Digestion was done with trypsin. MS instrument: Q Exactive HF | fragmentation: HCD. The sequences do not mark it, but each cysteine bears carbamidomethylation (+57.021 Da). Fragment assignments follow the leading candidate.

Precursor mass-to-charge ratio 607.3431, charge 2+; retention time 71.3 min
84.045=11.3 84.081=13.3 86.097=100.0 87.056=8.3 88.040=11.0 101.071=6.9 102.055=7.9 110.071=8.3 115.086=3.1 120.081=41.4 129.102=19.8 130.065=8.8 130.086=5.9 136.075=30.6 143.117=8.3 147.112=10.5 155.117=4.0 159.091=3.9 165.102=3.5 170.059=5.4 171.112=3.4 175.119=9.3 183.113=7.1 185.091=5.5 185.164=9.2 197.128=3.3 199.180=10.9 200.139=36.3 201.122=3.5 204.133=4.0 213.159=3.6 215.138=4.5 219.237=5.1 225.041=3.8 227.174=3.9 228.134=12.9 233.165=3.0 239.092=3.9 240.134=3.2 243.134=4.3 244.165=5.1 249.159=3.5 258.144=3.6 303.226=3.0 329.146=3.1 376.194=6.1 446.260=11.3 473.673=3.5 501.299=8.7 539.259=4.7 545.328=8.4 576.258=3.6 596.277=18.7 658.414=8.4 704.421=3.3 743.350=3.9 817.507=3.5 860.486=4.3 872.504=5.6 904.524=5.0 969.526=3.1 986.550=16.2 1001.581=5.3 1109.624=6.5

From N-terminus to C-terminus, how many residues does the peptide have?
11 amino acid residues.

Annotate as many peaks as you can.
147.112 [y1 +K], 446.260 [y4 +GLE], 545.328 [y5 +V], 658.414 [y6 +L], 872.504 [y8 +DV], 986.550 [y9 +N], 228.134 [b2 +NL], 129.102 [y1-H2O], 130.086 [y1-NH3], 258.144 [y2-H2O], 969.526 [y9-NH3], 87.056 [a1], 200.139 [a2], 329.146 [NDV internal], 84.045 [imm. E-H2O], 84.081 [imm. K-NH3], 86.097 [imm. L/I], 88.040 [imm. D], 102.055 [imm. E]

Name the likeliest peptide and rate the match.
NLNDVLVGLEK [firm, 99%]